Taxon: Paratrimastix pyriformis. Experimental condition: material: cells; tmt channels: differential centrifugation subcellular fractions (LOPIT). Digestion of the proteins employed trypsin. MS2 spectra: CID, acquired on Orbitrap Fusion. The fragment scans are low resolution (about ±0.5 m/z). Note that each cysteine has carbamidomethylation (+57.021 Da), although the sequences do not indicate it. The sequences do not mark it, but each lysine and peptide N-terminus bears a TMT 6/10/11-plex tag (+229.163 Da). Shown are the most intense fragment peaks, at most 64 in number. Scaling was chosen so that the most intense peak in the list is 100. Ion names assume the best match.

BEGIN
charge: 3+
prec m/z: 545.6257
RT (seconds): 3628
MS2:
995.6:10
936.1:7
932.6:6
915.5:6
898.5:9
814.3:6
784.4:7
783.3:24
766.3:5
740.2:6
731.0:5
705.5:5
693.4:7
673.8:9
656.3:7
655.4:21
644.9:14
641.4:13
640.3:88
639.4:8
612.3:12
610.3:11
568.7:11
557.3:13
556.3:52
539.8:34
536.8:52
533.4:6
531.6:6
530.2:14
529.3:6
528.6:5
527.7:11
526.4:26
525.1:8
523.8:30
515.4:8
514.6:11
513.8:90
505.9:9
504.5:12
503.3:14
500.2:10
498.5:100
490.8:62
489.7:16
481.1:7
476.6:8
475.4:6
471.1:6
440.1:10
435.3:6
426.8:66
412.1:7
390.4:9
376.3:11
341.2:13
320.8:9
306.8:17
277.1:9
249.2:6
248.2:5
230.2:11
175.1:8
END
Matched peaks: 175.1: y1, 320.8: b3++, 426.8: b5++, 475.4: a2, 490.8: b6++, 498.5: y9++, 503.3: b2, 539.8: precursor-H2O+++, 556.3: y5, 557.3: y5 iso1, 568.7: b8++, 612.3: a3, 640.3: b3, 641.4: b3 iso1, 655.4: y6, 656.3: y6 iso1, 673.8: b10++, 731.0: b11++, 783.3: y7, 784.4: y7 iso1, 898.5: y8, 995.6: y9
Best candidate: CIHPN[+0.9840]QVGPINR (0.95)
Mods: deamidation on N5; Monoisotopic mass: 1633.8562 Da; Precursor error: -0.5 ppm; Cleavages seen: 9 of 11; Source protein: Citrate lyase alpha chain (PAPYR_9652, A0ABQ8U7X2); Location: 916-927; Measured neutral mass: 1633.855 Da; Order not shown by the fragments: C1-I2, P9-I10